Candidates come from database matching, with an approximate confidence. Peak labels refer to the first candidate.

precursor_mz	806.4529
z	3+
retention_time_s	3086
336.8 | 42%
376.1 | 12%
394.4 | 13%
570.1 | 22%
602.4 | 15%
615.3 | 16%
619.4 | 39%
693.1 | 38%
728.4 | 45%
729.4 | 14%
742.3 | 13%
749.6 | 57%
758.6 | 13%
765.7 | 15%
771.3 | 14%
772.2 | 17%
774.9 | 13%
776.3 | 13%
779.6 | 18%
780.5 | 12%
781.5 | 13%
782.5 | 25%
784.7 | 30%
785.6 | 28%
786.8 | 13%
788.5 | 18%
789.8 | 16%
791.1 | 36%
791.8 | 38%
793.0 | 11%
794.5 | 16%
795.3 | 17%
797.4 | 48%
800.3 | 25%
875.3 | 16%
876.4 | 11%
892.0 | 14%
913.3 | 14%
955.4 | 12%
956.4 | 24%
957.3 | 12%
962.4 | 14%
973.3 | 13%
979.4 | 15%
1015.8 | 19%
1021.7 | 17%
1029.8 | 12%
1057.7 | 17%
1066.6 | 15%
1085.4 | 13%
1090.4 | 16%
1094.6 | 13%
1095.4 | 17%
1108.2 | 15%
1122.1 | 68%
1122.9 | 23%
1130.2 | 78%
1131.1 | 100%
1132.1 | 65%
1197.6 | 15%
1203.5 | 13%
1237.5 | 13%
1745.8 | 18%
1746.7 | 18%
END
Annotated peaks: 336.8 -> y5^2; 394.4 -> y6^2; 602.4 -> b10^2; 615.3 -> b5; 728.4 -> b6 or y12^2; 772.2 -> y13^2; 955.4 -> y8-18; 956.4 -> y8-17; 957.3 -> y8-17 iso1; 962.4 -> b8; 973.3 -> y8; 979.4 -> b17^2; 1015.8 -> y18^2; 1090.4 -> b9; 1122.1 -> b19^2; 1197.6 -> y10-17; 1203.5 -> b10; 1745.8 -> b15; 1746.7 -> b15 iso1
Sequences that fit:
* [TMT6plex]-GTLGGLFSQILQGEDIVRER (prob. 0.99)
Molecular formula: C103[13C]4H178N29[15N]O33 | Cleavages seen: 11 of 19 | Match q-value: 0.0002 | Taxon: Homo sapiens | Measured neutral mass: 2416.337 Da | Order taken from the database: G1-T2, L3-G5, L6-F7, L11-Q12, G13-E14, I16-V17, R18-E19

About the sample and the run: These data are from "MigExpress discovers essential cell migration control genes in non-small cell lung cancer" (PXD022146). The sample analysed here came from Homo sapiens. Urea lysis, in-solution tryptic digestion, SepPAK cleanup, TMT10plex labelling, trimodal mixed-mode fractionation into 32 fractions; DDA multi-notch MS3 on Orbitrap Fusion Lumos, 1 h gradient per fraction. The sample: material: cultured cells (cell lysate); medium: RPMI with 10% FBS. The digest was prepared with trypsin. Run on Orbitrap Fusion Lumos, fragmented with CID. Fragments were measured at unit resolution, so match them within 0.5 m/z.